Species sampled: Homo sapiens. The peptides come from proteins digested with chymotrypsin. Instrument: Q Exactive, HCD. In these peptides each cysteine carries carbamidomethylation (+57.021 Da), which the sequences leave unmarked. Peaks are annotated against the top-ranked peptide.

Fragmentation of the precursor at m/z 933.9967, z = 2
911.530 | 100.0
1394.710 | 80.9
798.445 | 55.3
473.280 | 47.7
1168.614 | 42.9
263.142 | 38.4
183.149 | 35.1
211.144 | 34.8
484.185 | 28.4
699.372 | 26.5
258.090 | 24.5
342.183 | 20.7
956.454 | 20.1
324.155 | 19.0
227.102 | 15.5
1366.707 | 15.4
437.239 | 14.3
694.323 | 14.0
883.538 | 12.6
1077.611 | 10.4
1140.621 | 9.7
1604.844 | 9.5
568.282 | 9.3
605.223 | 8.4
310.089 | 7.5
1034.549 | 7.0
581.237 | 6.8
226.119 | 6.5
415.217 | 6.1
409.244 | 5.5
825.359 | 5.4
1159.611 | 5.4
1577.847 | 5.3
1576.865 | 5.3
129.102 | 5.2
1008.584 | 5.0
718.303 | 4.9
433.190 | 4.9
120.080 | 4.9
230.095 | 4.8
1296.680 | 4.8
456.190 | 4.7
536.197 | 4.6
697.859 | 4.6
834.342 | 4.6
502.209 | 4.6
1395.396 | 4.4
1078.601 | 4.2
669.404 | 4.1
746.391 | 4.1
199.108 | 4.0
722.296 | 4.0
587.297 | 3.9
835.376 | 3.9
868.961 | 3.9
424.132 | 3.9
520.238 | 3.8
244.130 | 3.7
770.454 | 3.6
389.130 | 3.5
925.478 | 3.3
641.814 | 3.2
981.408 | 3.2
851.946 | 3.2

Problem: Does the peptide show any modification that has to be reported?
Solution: No reportable modification.

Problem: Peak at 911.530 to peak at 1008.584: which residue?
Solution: The match is proline (P): gap 97.054, residue mass 97.053.

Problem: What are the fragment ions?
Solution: 263.142 y2 +ML, 473.280 y4 +PI, 699.372 y6 +PE, 956.454 y8 +PC, 669.404 b6, 798.445 b7 +E, 911.530 b8 +I, 1008.584 b9 +P, 1168.614 b10 +C, 1394.710 b12 +PE, 697.859 b12++, 746.391 b13++ +P, 1604.844 b14 +I, 770.454 a7, 883.538 a8, 1140.621 a10, 1366.707 a12, 925.478 prec-NH3++, 183.149 int. IP-CO, 199.108 int. PE-CO, 211.144 int. IP, 227.102 int. PE, 230.095 int. PC-CO, 258.090 int. PC, 324.155 int. PEP, 342.183 int. PIM, 415.217 int. TAEI, 437.239 int. PEPI, 484.185 int. PCPE, 568.282 int. PEPIM, 581.237 int. PCPEP, 694.323 int. PCPEPI

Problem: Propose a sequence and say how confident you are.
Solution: IRLNTAEIPCPEPIML
Probability: 0.99
Close rivals: none in contention

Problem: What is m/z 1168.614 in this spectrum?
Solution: The m/z 1168.614 peak is b10, meaning the first 10 residues (IRLNTAEIPC), charge 1+.